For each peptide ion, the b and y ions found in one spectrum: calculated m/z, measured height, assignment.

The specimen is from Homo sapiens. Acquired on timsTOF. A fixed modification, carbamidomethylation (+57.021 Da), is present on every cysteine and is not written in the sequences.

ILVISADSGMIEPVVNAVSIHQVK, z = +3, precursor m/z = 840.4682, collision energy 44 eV
<pre>
645.880=100 = y12++,
1041.038=64 = y20++,
326.244=53 = b3+,
511.299=53 = y4+,
1094.632=47 = y10+,
374.240=46 = y3+,
832.464=43 = y15++,
710.401=42 = y13++,
766.943=38 = y14++,
597.397=36 = b6+,
712.424=36 = b7+,
799.456=36 = b8+,
1193.700=36 = y11+,
962.004=35 = y18++,
711.415=29 = y6+,
810.483=26 = y7+,
856.477=26 = b9+,
227.175=24 = b2+,
997.522=18 = y19++,
1290.753=14 = y12+,
995.563=12 = y9+,
1229.645=5 = b12+
</pre>

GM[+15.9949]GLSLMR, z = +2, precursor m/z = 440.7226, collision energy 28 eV
<pre>
676.381=100 = y6+,
262.086=98 = b3+,
506.276=94 = y4+,
419.243=57 = y3+,
619.360=40 = y5+,
306.159=39 = y2+
</pre>

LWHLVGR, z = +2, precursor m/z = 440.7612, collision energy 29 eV
<pre>
581.352=100 = y5+,
444.293=95 = y4+,
331.209=54 = y3+,
767.431=47 = y6+,
550.314=31 = b4+,
232.140=24 = y2+,
437.230=17 = b3+
</pre>

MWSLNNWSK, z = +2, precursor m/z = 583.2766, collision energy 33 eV
<pre>
1034.505=100 = y8+,
318.127=91 = b2+,
534.267=66 = y4+,
648.310=61 = y5+,
848.426=57 = y7+,
420.224=51 = y3+,
761.394=33 = y6+,
632.286=19 = b5+
</pre>

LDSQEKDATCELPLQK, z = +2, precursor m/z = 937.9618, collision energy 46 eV
<pre>
1302.672=100 = y11+,
275.171=96 = y2+,
1559.773=72 = y13+,
1059.550=55 = y9+,
485.308=51 = y4+,
701.346=50 = b6+,
816.373=22 = b7+
</pre>